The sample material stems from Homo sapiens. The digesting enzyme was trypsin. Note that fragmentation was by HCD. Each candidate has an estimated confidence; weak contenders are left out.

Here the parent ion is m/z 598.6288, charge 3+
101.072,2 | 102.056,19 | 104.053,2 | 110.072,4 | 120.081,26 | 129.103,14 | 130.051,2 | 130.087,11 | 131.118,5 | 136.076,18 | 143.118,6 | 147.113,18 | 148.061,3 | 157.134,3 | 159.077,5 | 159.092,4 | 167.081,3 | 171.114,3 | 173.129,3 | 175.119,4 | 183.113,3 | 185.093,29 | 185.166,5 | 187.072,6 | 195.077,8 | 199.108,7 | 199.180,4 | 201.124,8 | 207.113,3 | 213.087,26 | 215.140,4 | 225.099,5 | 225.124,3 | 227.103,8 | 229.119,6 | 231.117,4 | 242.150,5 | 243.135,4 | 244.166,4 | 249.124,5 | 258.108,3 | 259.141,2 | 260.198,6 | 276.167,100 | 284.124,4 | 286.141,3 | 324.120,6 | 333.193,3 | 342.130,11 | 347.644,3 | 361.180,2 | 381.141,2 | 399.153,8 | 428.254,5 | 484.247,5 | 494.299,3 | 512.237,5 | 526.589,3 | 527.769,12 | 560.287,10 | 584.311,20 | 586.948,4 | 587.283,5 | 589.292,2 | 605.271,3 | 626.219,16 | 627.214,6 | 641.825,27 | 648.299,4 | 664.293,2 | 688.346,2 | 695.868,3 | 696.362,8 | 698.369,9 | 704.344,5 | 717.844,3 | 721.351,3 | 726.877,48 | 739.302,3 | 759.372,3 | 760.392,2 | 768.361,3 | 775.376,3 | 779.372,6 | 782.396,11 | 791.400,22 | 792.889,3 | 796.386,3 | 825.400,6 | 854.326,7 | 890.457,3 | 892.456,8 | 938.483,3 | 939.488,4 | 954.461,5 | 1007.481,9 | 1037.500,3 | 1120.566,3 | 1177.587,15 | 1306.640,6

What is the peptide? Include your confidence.
DPEGLDISYSLRGDTR
P(correct): 99%

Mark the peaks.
{"y1": 175.119, "y2": 276.167, "y9++": 527.769, "y10++": 584.311, "y11++": 641.825, "y12++": 698.369, "y13++": 726.877, "y14++": 791.400, "y15+++": 560.287, "b2": 213.087, "b3": 342.130, "b4": 399.153, "b5": 512.237, "y2-NH3": 259.141, "y9-NH3": 1037.500, "y14-H2O++": 782.396, "b2-H2O": 195.077, "b3-H2O": 324.120, "b4-H2O": 381.141, "a2": 185.093, "internal GL-CO": 143.118, "internal EG-CO": 159.077, "internal GL": 171.114, "internal IS-CO": 173.129, "internal IS-H2O": 183.113, "internal EG": 187.072, "internal PE-CO": 199.108, "internal IS": 201.124, "internal PE": 227.103, "internal LD": 229.119, "internal PEG": 284.124, "internal GLD": 286.141, "immonium E": 102.056, "immonium Y": 136.076}